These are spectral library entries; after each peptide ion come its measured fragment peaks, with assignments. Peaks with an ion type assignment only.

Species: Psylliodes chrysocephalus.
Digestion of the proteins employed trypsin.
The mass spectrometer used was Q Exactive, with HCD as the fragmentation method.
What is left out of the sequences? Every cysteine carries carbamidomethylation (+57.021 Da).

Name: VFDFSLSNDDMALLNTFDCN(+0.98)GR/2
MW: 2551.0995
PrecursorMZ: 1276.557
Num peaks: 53
175.119 8 y1
201.123 4 int(SL)
219.150 15 a2
232.141 100 y2
235.107 8 int(FS)
247.144 10 b2
263.102 12 int(FD)
316.167 5 int(MAL)
329.155 5 y3-H2O
332.124 8 int(DFS-H2O)
347.168 21 y3
350.135 7 int(DFS)
362.171 42 b3
410.171 7 int(FDF)
431.193 16 int(DMAL)
463.217 5 int(DFSL)
481.245 10 a4
497.205 5 int(FDFS)
507.198 51 y4
509.243 5 b4
578.260 10 b5-H2O
596.272 9 b5
622.224 28 y5
681.358 3 a6
691.345 8 b6-H2O
709.357 7 b6
769.292 26 y6
778.378 5 b7-H2O
796.383 3 b7
870.342 34 y7
966.370 5 y8-H2O
967.356 10 y8-NH3
984.384 79 y8
1079.453 4 y9-H2O
1080.448 7 y9-NH3
1097.469 74 y9
1123.453 3 b10-NH3
1140.477 6 b10
1193.528 6 y10-NH3
1210.553 53 y10
1281.591 37 y11
1324.552 4 b12-H2O
1342.563 4 b12
1412.629 23 y12
1527.655 17 y13
1568.718 3 b14
1642.685 16 y14
1739.693 4 y15-NH3
1756.730 23 y15
1826.727 7 y16-NH3
1843.767 45 y16
1956.855 11 y17
2043.887 10 y18
Estimated probability: 99%

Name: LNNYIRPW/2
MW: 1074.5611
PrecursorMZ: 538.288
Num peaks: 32
86.097 100 imm. L/I
87.056 6 imm. N
136.076 23 imm. Y
200.139 12 a2
205.097 3 y1
210.124 1 b2-H2O
211.108 23 b2-NH3
228.134 51 b2
229.094 11 int(NN)
250.119 8 int(NY-CO)
254.160 5 int(RP)
270.191 4 int(IR)
278.114 5 int(NY)
302.149 32 y2
314.179 1 a3
325.150 8 b3-NH3
342.177 15 b3
392.153 5 int(NNY)
433.254 3 int(YIR)
441.224 3 y3-NH3
458.251 36 y3
473.232 2 y7-NH3²⁺
477.245 4 a4
488.211 3 b4-NH3
505.239 2 b4
547.300 6 int(NYIR)
571.335 53 y4
734.398 28 y5
831.417 8 y6-NH3
848.442 51 y6
945.459 9 y7-NH3
962.482 17 y7
Estimated probability: 99%

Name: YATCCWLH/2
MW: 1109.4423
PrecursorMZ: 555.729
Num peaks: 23
86.097 47 imm. L/I
110.072 21 imm. H
133.043 4 imm. C(cam)
136.076 100 imm. Y
156.077 44 y1
159.092 6 imm. W
207.113 64 a2
235.107 31 b2
251.150 32 y2-H2O
269.161 12 y2
336.155 4 b3
388.156 7 y5²⁺
422.114 4 int(TCC)
438.678 8 y6²⁺
455.241 6 y3
460.201 3 int(CWL)
465.187 5 y7-H2O²⁺
507.147 5 int(CCW)
608.195 4 int(TCCW)
615.269 13 y4
775.296 10 y5
876.349 19 y6
947.388 7 y7
Estimated probability: 99%

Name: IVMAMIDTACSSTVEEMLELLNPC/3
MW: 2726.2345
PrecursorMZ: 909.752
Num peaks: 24
213.160 9 b2
276.101 100 y2
302.151 13 int(VMA)
334.125 1 int(MAM)
344.199 5 b3
356.218 2 int(LEL)
358.160 1 int(VEE)
372.131 2 y3-H2O
374.171 1 int(EML)
390.143 15 y3
415.236 9 b4
433.192 1 int(VMAM)
447.210 2 int(MAMI)
503.225 2 y4
518.285 1 a5
546.276 11 b5
616.304 2 y5
659.369 8 b6
745.356 2 y6
746.389 1 a7
774.377 2 b7
875.441 2 b8
928.459 3 b9-H2O
946.468 5 b9
Estimated probability: 99%